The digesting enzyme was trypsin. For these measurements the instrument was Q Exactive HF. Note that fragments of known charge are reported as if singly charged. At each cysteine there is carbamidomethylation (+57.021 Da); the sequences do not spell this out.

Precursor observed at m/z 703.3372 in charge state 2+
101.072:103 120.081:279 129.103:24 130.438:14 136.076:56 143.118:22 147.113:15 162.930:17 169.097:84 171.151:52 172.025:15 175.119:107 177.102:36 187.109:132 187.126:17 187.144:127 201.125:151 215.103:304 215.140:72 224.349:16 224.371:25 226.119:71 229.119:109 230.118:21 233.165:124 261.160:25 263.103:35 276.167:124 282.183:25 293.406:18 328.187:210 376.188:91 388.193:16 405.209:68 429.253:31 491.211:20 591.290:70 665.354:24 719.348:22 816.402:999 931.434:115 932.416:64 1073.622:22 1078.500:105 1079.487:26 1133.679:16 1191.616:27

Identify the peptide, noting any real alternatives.
VDLFDPQWETR
ID confidence: fairly high

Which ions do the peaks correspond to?
y6 816.40
b2 215.10
immonium F 120.08
b3 328.19
int. DL-28 201.13
a2 187.11
y2 276.17
int. LF-28 233.17
y7 931.43
int. DL 229.12
y1 175.12
y8 1078.50
immonium Q 101.07
int. DLF 376.19
int. PQ 226.12
y4 591.29
y3 405.21
int. FD 263.10
int. LF 261.16
y5 719.35
int. DLFD 491.21

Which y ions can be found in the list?
y1, y2, y3, y4, y5, y6, y7 and y8.